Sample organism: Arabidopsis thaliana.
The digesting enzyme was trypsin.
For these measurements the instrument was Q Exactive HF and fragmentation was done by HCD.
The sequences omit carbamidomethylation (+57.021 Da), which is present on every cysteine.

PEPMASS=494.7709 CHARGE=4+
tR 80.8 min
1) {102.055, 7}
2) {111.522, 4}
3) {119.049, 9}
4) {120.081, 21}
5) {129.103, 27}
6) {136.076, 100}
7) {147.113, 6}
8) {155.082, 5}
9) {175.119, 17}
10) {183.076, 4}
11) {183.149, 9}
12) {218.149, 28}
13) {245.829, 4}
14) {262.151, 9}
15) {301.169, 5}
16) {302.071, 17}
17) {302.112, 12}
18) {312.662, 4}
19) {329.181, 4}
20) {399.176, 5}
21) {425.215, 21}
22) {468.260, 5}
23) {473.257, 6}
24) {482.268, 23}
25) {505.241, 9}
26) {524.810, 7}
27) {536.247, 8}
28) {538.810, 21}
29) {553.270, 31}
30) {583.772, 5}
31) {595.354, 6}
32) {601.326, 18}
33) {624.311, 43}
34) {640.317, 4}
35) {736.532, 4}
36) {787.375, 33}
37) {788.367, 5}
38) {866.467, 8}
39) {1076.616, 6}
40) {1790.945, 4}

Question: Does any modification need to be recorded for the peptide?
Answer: Negative.

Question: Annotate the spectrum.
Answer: y1 at 175.12, y2 at 262.15, y3 at 425.22, y4 at 553.27, y5 at 624.31, y5(2+) at 312.66, y6 at 787.38, y15 at 1790.95, b8 at 866.47, b9(2+) at 482.27, b10 at 1076.62, b10(2+) at 538.81, b11(2+) at 595.35, b16(3+) at 601.33, y4-NH3 at 536.25, b9-H2O(2+) at 473.26, Imm-E at 102.06, Imm-Y at 136.08

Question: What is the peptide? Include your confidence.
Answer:
#1 GKEHSTILPLLYAQYSR (prob. 0.99)

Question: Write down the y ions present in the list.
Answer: y1, y2, y3, y4, y5, y6 and y15.

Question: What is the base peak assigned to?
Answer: m/z 136.076 is due to Imm-Y, that is, the immonium ion of tyrosine.

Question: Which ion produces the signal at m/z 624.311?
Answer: m/z 624.311 represents y5, namely the last 5 residues (AQYSR), charge 1+.